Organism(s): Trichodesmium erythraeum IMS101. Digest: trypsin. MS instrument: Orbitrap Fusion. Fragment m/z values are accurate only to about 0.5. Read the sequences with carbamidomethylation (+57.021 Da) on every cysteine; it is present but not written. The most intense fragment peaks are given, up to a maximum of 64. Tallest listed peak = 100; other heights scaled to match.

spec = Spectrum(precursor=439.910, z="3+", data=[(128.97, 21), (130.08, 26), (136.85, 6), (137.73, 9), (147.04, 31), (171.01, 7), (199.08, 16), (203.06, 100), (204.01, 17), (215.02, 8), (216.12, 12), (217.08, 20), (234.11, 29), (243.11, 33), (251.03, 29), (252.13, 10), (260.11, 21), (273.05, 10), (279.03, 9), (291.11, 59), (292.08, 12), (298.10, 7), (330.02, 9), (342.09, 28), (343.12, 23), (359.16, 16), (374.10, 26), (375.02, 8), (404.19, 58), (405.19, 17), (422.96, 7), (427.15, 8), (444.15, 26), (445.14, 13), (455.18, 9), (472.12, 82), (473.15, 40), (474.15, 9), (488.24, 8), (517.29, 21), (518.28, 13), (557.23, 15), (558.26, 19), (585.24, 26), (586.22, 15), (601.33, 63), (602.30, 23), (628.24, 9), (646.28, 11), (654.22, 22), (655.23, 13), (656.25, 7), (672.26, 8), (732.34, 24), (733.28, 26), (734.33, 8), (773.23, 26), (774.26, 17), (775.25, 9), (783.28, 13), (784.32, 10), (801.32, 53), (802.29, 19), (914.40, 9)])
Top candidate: RWELSEIIGSK
Certainty: very high
Alternative assignments: none close
Elemental formula: C59H96N16O18 | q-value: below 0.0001 | Taxon: Trichodesmium erythraeum | Stretches of unproven order: R1-W2
Identified fragments: y4^2 (203.06), b3 (472.12), y3 (291.11), y4 (404.19), b6 (801.32), y1 (147.04), y2 (234.11), a3 (444.15), b4 (585.24), y7 (733.28), y5 (517.29), a1 or y1-H2O (128.97), y2-NH3 (217.08), b6 isotope (802.29), y4 isotope (405.19), a4 (557.23), b6-H2O (783.28), y2-H2O (216.12), y6 (646.28), y3-H2O (273.05), b3-NH3 (455.18), b7 (914.40), b5 (672.26), y9^2 (488.24), y7 isotope (734.33)